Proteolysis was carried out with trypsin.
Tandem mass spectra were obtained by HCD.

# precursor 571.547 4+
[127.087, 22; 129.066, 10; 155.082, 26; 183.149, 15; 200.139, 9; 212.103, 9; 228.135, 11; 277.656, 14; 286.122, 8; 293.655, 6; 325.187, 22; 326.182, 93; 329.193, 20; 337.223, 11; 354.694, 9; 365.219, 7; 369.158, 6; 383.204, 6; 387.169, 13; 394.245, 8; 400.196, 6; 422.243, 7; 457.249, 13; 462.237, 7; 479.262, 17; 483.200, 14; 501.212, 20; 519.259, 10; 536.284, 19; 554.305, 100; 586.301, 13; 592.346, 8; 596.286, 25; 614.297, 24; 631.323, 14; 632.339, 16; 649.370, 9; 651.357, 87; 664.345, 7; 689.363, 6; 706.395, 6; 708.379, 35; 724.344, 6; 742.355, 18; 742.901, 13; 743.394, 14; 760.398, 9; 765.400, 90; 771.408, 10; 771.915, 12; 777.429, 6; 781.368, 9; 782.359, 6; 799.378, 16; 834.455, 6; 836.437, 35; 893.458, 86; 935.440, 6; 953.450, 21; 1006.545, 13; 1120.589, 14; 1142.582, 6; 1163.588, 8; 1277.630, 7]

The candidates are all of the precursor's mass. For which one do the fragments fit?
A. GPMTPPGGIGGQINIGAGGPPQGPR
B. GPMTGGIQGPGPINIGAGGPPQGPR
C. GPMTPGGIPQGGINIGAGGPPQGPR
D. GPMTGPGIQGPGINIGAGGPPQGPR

Choice B, GPMTGGIQGPGPINIGAGGPPQGPR. Matched b and y ions: 19 for A, 26 for B, 19 for C and 19 for D.

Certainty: very high
Peak annotations: 329.19 (y3) | 457.25 (y4) | 554.31 (y5) | 277.66 (y5 2+) | 651.36 (y6) | 326.18 (y6 2+) | 708.38 (y7) | 354.69 (y7 2+) | 765.40 (y8) | 383.20 (y8 2+) | 836.44 (y9) | 893.46 (y10) | 1006.55 (y11) | 1120.59 (y12) | 742.90 (y16 2+) | 771.41 (y17 2+) | 155.08 (b2) | 286.12 (b3) | 387.17 (b4) | 501.21 (b6) | 614.30 (b7) | 742.36 (b8) | 799.38 (b9) | 953.45 (b11) | 1163.59 (b13) | 1277.63 (b14) | 369.16 (b4-H2O) | 483.20 (b6-H2O) | 596.29 (b7-H2O) | 724.34 (b8-H2O) | 781.37 (b9-H2O) | 935.44 (b11-H2O) | 127.09 (a2) | 586.30 (a7) | 129.07 (internal GA) | 200.14 (internal IN-CO) | 212.10 (internal GPG) | 228.14 (internal IN) | 325.19 (internal PIN) | 365.22 (internal PGPI) | 479.26 (internal PGPIN) | 592.35 (internal PGPINI) | 771.92 (y17 2+ M+1)